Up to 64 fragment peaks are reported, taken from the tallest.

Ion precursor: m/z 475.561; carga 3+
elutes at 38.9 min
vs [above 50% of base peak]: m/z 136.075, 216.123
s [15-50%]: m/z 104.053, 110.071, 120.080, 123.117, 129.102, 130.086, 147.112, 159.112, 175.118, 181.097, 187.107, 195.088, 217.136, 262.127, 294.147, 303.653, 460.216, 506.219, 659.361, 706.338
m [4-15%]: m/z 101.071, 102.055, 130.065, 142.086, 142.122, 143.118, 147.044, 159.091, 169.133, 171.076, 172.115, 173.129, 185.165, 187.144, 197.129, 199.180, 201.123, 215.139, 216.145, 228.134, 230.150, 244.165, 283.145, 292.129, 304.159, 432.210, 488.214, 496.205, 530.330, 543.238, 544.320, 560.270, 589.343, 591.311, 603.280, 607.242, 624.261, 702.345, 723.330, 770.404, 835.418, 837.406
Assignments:
- 147.11: y1
- 294.15: y2
- 496.21: y4
- 624.26: y5
- 723.33: y6
- 506.22: b4
- 603.28: b5
- 702.35: b6
- 129.10: y1-H2O
- 130.09: y1-NH3
- 230.15: y2-CH4SO
- 432.21: y4-CH4SO
- 607.24: y5-NH3
- 488.21: b4-H2O
- 159.11: a1
- 101.07: Imm-Q
- 104.05: Imm-M
- 120.08: Imm-F
Candidate sequences:
#1 K[+58.0055]FGDPVVQSDM[+15.9949]K | 0.75

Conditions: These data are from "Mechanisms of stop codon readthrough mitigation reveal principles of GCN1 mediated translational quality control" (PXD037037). Organisms in this study: Caenorhabditis elegans and Homo sapiens. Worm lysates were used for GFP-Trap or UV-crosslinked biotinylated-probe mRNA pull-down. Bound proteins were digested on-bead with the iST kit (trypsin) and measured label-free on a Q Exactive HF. The enzyme used for digestion was trypsin. MS/MS on Q Exactive HF, fragmentation by HCD.